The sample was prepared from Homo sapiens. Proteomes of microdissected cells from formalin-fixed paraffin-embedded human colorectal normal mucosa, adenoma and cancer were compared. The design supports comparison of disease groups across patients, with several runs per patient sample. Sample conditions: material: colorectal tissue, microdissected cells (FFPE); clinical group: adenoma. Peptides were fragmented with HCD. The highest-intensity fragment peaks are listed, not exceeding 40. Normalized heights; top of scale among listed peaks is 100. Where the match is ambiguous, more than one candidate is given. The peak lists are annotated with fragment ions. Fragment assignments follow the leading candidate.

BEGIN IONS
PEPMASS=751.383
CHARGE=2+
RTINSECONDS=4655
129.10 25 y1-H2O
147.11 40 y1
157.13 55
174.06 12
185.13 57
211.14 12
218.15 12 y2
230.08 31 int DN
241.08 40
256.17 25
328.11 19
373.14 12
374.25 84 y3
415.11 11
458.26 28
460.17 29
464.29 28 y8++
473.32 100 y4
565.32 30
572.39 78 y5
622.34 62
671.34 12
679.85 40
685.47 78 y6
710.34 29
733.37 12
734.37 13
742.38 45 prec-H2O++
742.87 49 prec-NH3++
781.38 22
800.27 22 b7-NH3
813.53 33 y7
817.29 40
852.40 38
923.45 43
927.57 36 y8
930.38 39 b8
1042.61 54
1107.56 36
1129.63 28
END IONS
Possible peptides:
- (+43.01)-TDNSNNQLVVRAK 90%
Chemical formula: C60H104N22O23
Theoretical neutral mass: 1500.7645 Da
Protein: Rho guanine nucleotide exchange factor 7 (ARHGEF7, Q14155)
Position in protein: 180-192
Taxon: Homo sapiens
Order not shown by the fragments: T1-N5